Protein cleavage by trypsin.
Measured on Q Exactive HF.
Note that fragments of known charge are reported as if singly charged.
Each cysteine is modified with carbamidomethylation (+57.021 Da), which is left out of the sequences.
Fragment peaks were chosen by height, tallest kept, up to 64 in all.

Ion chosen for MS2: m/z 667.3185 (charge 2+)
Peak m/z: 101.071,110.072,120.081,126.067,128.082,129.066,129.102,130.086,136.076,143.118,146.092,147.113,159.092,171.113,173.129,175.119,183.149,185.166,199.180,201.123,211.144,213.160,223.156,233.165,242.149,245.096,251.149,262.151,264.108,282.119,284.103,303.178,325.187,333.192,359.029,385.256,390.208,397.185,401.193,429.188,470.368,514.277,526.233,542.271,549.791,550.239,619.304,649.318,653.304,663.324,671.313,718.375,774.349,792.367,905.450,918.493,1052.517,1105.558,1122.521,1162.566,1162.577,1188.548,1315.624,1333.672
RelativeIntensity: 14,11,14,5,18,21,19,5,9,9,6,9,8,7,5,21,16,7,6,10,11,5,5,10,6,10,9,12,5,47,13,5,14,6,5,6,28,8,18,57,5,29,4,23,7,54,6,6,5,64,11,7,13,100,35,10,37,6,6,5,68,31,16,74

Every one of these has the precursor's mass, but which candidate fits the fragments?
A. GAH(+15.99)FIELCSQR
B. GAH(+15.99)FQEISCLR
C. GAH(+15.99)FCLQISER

Candidate A: GAH(+15.99)FIELCSQR.

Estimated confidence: 0.90
What each peak is:
175.119 y1
303.178 y2
390.208 y3
550.239 y4
663.324 y5
792.367 y6
905.450 y7
1052.517 y8
129.066 b2
282.119 b3
429.188 b4
542.271 b5
671.313 b6
774.349 y6-H2O
1188.548 y9-NH3
264.108 b3-H2O
653.304 b6-H2O
101.071 a2
401.193 a4
514.277 a5
110.072 H immonium
120.081 F immonium